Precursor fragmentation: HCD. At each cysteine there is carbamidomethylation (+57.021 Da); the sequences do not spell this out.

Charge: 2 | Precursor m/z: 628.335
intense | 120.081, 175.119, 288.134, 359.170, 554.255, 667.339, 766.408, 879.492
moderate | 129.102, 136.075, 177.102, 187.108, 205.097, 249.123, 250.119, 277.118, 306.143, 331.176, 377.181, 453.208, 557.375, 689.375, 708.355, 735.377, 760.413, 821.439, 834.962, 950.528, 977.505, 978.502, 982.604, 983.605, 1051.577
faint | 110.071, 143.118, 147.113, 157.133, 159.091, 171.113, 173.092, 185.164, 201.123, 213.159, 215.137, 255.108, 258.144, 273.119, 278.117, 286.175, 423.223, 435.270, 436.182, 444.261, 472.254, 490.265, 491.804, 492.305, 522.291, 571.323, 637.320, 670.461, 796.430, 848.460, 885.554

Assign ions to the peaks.
175.119 is y_1 | 453.208 is y_3 | 554.255 is y_4 | 667.339 is y_5 | 766.408 is y_6 | 879.492 is y_7 | 950.528 is y_8 | 1051.577 is y_9 | 205.097 is b_2 | 306.143 is b_3 | 377.181 is b_4 | 490.265 is b_5 | 273.119 is y_2-NH3 | 436.182 is y_3-NH3 | 288.134 is b_3-H2O | 359.170 is b_4-H2O | 472.254 is b_5-H2O | 571.323 is b_6-H2O | 177.102 is a_2 | 173.092 is internal TA | 185.164 is internal IV-CO | 213.159 is internal IV | 215.137 is internal LT | 249.123 is internal FT | 286.175 is internal TAI | 120.081 is imm F | 136.075 is imm Y

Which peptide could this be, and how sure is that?
GFTAIVLTYDR, probability 0.99

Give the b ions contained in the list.
b2, b3, b4 and b5.

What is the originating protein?
Exostosin-2 (EXT2, Q93063), residues 455 to 465.